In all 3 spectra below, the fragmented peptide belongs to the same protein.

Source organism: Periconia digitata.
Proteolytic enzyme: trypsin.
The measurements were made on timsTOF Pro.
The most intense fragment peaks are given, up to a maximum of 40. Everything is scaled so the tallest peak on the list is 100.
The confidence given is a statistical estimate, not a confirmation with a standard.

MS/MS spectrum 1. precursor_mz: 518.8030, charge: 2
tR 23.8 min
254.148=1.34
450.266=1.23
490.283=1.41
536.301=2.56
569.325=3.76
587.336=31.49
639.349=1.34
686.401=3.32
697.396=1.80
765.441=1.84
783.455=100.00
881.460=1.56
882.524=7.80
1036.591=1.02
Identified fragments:
- 490.283: y4
- 587.336: y5 +P
- 686.401: y6 +V
- 783.455: y7 +P
- 882.524: y8 +V
- 254.148: b3 +GPV
- 450.266: b5 +PV
- 569.325: y5-18
- 765.441: y7-18
- 1036.591: parent
- 536.301: internal PVPLE
Leading candidate: GPVPVPLETK
Confidence: almost certain, 99%

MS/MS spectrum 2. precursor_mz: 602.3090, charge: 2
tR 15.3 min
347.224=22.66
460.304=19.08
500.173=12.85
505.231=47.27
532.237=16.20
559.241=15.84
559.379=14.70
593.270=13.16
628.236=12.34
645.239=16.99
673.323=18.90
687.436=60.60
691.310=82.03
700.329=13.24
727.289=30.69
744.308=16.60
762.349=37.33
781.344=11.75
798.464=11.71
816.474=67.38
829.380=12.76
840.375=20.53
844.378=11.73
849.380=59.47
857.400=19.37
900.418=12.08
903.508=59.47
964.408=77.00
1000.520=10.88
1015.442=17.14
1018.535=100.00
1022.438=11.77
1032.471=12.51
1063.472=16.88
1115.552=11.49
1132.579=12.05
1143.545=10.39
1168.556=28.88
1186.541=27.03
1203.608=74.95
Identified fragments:
- 347.224: y3 +LSK
- 460.304: y4 +I
- 559.379: y5 +V
- 687.436: y6 +Q
- 816.474: y7 +E
- 903.508: y8 +S
- 1018.535: y9 +D
- 1132.579: y10 +N
- 645.239: b6
- 744.308: b7 +V
- 857.400: b8 +I
- 798.464: y7-18
- 1000.520: y9-18
- 1115.552: y10-17
- 727.289: b7-17
- 840.375: b8-17
- 1203.608: parent
Leading candidate: ANDSEQVILSK
Confidence: almost certain, 99%
Likely also present: AAVDSAWGGESR (2+), giving y5 505.231, y6 691.310, y7 762.349, y8 849.380, y9 964.408, y10 1063.472

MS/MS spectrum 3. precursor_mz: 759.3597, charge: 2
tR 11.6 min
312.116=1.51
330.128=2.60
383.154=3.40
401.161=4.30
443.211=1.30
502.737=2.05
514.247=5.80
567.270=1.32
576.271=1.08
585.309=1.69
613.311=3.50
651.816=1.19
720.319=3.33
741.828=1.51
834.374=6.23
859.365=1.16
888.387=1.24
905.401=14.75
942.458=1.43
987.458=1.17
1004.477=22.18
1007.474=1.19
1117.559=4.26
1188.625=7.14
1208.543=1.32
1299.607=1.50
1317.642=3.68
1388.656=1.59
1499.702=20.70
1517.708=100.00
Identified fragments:
- 576.271: y4
- 720.319: y6 +GS
- 834.374: y7 +N
- 905.401: y8 +A
- 1004.477: y9 +V
- 502.737: y9^2
- 1117.559: y10 +I
- 1317.642: y12 +EA
- 1388.656: y13 +A
- 330.128: b3 +EAE
- 401.161: b4 +A
- 514.247: b5 +I
- 613.311: b6 +V
- 942.458: b10
- 1208.543: b12 +HE
- 888.387: y8-17
- 987.458: y9-17
- 1299.607: y12-18
- 312.116: b3-18
- 383.154: b4-18
- 1517.708: parent
Leading candidate: EAEAIVANGSHEYK
Confidence: almost certain, 99%

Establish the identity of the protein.
phenylalanine--tRNA ligase (PDIGIT_LOCUS7773, A0A9W4UGQ9).

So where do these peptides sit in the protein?
GPVPVPLETK (7-16), ANDSEQVILSK (65-75), EAEAIVANGSHEYK (76-89).

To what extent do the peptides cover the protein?
The sequence coverage is 35 of 539 residues, equal to 6%.